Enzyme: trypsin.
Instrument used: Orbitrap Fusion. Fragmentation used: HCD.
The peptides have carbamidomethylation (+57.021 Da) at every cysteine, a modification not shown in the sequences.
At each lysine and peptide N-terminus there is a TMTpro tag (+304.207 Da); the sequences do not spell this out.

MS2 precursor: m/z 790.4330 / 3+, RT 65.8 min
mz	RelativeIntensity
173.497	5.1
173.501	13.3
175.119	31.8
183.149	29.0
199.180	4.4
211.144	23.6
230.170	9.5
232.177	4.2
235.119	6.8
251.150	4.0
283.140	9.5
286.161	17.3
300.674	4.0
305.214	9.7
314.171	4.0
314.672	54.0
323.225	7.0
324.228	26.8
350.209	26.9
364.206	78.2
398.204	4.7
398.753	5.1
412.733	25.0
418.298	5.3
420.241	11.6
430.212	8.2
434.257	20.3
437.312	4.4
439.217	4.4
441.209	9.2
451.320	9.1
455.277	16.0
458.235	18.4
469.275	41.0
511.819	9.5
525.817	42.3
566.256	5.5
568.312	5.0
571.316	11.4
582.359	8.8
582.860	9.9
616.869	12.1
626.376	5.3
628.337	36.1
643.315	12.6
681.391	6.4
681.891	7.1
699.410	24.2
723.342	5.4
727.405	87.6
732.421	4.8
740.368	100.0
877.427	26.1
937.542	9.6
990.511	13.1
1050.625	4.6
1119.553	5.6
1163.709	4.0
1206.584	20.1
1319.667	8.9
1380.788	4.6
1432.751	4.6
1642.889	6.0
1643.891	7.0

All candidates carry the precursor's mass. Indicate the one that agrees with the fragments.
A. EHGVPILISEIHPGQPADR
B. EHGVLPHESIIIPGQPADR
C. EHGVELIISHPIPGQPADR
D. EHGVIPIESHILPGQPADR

A, peptide EHGVPILISEIHPGQPADR.

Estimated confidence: firm
What each peak is:
ion	m/z
y1	175.119
PI-CO internal	183.149
PI internal	211.144
HP internal	235.119
IH internal	251.150
PGQ internal	283.140
b2²⁺	286.161
whole tag	305.214
b3²⁺	314.672
PIL internal	324.228
b4²⁺	364.206
b5²⁺	412.733
y8-H2O²⁺	430.212
b1	434.257
PILI internal	437.312
y8²⁺	439.217
y4-NH3	441.209
y4	458.235
b6²⁺	469.275
b7²⁺	525.817
PGQPAD internal	566.256
b2	571.316
b8²⁺	582.359
b8²⁺ iso1	582.860
b9-H2O²⁺	616.869
b3	628.337
y6	643.315
b10-H2O²⁺	681.391
b10-H2O²⁺ iso1	681.891
a4	699.410
y7-NH3	723.342
b4	727.405
y7	740.368
y8	877.427
b6	937.542
y9	990.511
b7	1050.625
y10	1119.553
b8	1163.709
y11	1206.584
y12	1319.667
y13	1432.751
y15	1642.889
y15 iso1	1643.891